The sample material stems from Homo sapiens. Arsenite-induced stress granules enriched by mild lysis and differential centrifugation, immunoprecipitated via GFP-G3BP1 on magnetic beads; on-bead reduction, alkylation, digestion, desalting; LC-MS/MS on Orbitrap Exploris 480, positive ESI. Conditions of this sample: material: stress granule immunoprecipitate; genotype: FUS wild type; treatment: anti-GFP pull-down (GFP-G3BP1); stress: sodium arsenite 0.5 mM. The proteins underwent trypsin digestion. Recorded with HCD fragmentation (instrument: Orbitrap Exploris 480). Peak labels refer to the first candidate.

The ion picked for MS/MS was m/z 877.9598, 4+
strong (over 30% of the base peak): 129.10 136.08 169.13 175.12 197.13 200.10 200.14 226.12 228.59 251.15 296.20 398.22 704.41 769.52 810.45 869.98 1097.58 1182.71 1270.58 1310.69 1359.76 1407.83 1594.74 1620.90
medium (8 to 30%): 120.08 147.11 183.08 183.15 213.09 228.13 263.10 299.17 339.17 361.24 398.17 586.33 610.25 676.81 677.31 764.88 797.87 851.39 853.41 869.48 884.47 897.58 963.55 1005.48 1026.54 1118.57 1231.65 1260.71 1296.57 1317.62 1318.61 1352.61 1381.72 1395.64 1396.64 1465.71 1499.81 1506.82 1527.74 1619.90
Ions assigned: y1+ +K at 147.11; y3+ +TL at 361.24; y7+ at 769.52; y8+ +Q at 897.58; y11+ +GDL at 1182.71; y13+ +PQ at 1407.83; y13++ at 704.41; y15+ +PD at 1619.90; y15++ at 810.45; b2+ +AQ at 200.10; b3+ +V at 299.17; b14+ at 1352.61; b14++ at 676.81; b15+ +L at 1465.71; b16+ +E at 1594.74; b16++ at 797.87; y1-H2O+ at 129.10; y25-H2O++ at 1310.69; b2-NH3+ at 183.08; b9-H2O+ at 853.41; int PVV at 296.20; int DPQG at 398.17; int PDPQGD at 610.25; b14++ M+1 at 677.31; y15+ M+1 at 1620.90
Candidates:
#1 AQVTGDVEASHDAALEPVVPDPQGDLQPVLVTLK - 90%
Modifications: none | Calculated mass: 3507.8097 Da | Error: +0.1 ppm | Share of listed intensity explained: 46% | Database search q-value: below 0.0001 | Species: Homo sapiens | Residues the ladder does not order: A1-Q2, T4-A14, P17-V19, P20-D21, P22-Q23, G24-L26, P28-V31, T32-L33